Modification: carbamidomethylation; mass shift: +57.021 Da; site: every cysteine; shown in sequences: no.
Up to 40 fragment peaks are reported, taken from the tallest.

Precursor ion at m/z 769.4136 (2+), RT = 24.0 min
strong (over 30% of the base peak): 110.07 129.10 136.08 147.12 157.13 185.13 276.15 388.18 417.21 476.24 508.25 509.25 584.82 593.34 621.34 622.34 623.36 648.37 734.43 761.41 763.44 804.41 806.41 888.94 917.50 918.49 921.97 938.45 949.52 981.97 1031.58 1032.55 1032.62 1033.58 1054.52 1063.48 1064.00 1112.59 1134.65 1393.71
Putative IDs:
1. AALDHLIGTVAAEEK (good, 90%)
Modifications: none
Chemical formula: C67H112N18O23
Monoisotopic mass: 1536.8148 Da
Precursor mass error: -1.4 ppm
Observed mass: 1536.813 Da
Fragment ions: y8 at 804.41, b7 at 734.43, y1 at 147.12, y9 at 917.50, y1-H2O at 129.10, y3-NH3 at 388.18, y2 at 276.15, b5 at 508.25, b6 at 621.34, imm H at 110.07, y4 at 476.24

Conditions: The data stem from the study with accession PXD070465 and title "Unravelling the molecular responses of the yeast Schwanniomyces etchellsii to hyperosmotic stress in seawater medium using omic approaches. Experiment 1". Recorded for this sample: organism: Schwanniomyces etchellsii; strain: CECT 11406; material: yeast cells. The proteins were cleaved with trypsin. Note that the instrument was TripleTOF 6600+.